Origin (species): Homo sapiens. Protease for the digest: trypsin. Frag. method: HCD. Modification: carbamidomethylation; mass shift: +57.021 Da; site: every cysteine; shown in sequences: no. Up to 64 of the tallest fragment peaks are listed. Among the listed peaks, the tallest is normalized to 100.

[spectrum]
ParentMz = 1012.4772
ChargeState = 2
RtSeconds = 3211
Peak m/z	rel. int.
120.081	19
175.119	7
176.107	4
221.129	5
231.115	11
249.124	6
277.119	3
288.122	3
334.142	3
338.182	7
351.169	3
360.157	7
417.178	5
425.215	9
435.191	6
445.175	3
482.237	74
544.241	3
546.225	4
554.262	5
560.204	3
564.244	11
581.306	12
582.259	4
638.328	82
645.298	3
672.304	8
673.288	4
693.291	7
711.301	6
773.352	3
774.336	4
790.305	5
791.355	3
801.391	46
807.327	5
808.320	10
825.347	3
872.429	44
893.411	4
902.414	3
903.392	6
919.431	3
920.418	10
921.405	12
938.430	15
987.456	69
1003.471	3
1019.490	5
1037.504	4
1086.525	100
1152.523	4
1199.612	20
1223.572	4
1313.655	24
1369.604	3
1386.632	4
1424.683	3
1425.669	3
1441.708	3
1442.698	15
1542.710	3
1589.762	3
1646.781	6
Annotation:
120.081: immonium F
175.119: y1
221.129: a2
231.115: b2-H2O
249.124: b2
277.119: int. FQ[+0.9840]
288.122: int. TEG
334.142: int. EGF
338.182: y2
360.157: b3-H2O
417.178: b4-H2O
425.215: y3
435.191: b4
482.237: y4
554.262: a5
564.244: b5-H2O
581.306: y5
582.259: b5
638.328: y6
693.291: b6-H2O
711.301: b6
801.391: y7
807.327: b7-H2O
808.320: b7-NH3
825.347: b7
872.429: y8
920.418: b8-H2O
921.405: b8-NH3
938.430: b8
987.456: y9
1003.471: precursor-H2O++
1019.490: b9-H2O
1037.504: b9
1086.525: y10
1152.523: b10
1199.612: y11
1223.572: b11
1313.655: y12
1369.604: b12-NH3
1386.632: b12
1424.683: y13-H2O
1425.669: y13-NH3
1442.698: y13
1542.710: b14
1589.762: y14
1646.781: y15
Candidates: {"FTEGFQ[+0.9840]NIVDAYGVGSYR": "99%"}
Chemical formula: C92H130N22O30 | Mass error: +3.7 ppm | Explained intensity: 91% | Backbone bonds with an ion: 16 of 17 | Protein match: V-type proton ATPase 116 kDa subunit a 2 (ATP6V0A2, Q9Y487) | Protein positions: 375-392 | Organism: Homo sapiens | Precursor neutral mass: 2022.940 Da | Order not shown by the fragments: F1-T2